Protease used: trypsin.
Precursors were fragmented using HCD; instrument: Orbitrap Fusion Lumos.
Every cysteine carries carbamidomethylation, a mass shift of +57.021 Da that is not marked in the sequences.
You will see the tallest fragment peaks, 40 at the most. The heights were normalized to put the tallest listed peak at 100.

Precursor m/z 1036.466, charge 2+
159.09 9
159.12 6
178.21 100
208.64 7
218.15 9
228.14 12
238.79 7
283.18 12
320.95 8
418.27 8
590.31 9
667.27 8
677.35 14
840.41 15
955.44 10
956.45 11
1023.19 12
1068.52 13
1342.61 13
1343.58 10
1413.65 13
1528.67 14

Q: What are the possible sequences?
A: GIGMWNANCLDYSGDTVAK, 0.99

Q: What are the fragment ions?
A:
W immonium	159.09
y2+	218.15
b3+	228.14
y4+	418.27
y6+	590.31
y7+	677.35
y8+	840.41
y9+	955.44
y10+	1068.52
y12+	1342.61
y13+	1413.65

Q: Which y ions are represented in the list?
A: y2, y4, y6, y7, y8, y9, y10, y12 and y13.